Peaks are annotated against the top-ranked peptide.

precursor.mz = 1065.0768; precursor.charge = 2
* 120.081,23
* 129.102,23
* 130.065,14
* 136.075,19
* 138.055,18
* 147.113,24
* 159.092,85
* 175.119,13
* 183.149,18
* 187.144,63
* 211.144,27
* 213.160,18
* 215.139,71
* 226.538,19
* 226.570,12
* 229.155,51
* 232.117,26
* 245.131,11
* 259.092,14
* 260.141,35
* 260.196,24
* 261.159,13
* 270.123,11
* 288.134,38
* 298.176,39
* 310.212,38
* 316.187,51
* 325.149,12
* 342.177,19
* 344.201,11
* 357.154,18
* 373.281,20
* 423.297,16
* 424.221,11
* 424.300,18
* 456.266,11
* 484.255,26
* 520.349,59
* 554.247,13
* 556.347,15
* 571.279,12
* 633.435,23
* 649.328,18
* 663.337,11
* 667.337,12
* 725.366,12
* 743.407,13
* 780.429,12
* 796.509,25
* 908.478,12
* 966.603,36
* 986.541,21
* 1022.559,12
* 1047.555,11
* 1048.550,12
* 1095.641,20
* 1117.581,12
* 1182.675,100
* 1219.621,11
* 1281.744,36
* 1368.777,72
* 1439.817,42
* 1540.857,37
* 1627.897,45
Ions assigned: 147.113 -> y1 | 260.196 -> y2 | 373.281 -> y3 | 520.349 -> y4 | 633.435 -> y5 | 966.603 -> y8 | 1095.641 -> y9 | 1182.675 -> y10 | 1281.744 -> y11 | 1368.777 -> y12 | 1439.817 -> y13 | 1540.857 -> y14 | 1627.897 -> y15 | 215.139 -> b2 | 316.187 -> b3 | 129.102 -> y1-18 | 298.176 -> b3-18 | 484.255 -> b4-18 | 187.144 -> a2 | 260.141 -> TW-28 internal | 261.159 -> IF internal | 270.123 -> TW-18 internal | 288.134 -> TW internal | 424.221 -> YIF internal | 120.081 -> immonium F | 136.075 -> immonium Y | 159.092 -> immonium W
Potential peptides:
1) TLTWSTASVSEGLYIFLLK (prob. 0.99)
Mods: none
Molecular formula: C101H157N21O29
From protein: Uncharacterized protein (Ferpe_1343, H9UD27)
Protein positions: 174-192
Protein's organism: Fervidobacterium pennivorans
Neutral mass: 2128.139 Da

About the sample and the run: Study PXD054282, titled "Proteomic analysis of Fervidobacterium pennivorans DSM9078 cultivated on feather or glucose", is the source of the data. Sampled organism(s): Fervidobacterium pennivorans DSM 9078. Enzyme: trypsin. Tandem mass spectra were obtained on Orbitrap Exploris 480.